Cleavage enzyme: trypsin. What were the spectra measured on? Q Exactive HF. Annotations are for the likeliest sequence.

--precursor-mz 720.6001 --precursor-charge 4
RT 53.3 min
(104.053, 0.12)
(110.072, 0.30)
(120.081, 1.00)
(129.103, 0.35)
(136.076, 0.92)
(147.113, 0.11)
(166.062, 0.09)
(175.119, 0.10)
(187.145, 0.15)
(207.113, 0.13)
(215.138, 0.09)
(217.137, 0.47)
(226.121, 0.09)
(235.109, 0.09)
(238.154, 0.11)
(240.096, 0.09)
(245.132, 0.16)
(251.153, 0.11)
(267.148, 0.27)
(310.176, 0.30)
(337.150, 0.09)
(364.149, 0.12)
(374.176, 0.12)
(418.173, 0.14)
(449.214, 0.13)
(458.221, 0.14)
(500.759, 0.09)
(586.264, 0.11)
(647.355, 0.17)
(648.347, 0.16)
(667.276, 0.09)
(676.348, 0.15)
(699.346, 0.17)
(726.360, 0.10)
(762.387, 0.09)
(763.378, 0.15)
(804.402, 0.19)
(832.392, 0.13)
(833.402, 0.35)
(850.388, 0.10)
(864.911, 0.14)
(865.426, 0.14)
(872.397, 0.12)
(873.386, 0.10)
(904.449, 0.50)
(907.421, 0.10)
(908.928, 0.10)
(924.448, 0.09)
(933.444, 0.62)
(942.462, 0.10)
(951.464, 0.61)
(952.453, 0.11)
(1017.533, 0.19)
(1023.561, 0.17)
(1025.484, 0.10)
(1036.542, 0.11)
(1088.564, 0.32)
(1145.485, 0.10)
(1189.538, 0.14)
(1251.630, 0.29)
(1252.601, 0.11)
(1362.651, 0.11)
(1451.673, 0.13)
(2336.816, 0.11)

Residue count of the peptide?
Peptide length = 27 residues.

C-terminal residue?
Lysine, written K.

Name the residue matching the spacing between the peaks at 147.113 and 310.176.
A difference of 163.063 is observed; it matches tyrosine (Y), residue mass 163.063.

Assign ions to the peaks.
110.072 imm H; 120.081 imm F; 129.103 y1-H2O; 136.076 imm Y; 147.113 y1; 187.145 internal-TI-CO; 207.113 internal-YA-CO; 215.138 internal-TI; 235.109 internal-YA; 310.176 y2; 364.149 internal-YAE; 500.759 y9-NH3^2; 647.355 y5; 648.347 a6; 676.348 b6; 726.360 y13^2; 762.387 y6; 763.378 b7; 832.392 b8-H2O; 833.402 y7; 864.911 y16^2; 904.449 y8; 933.444 b9-H2O; 951.464 b9; 1017.533 y9; 1088.564 y10; 1251.630 y11; 1362.651 y12-H2O

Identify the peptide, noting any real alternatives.
GDRVFTSSTISGGYAEYALAADHTVYK
Certainty: 99%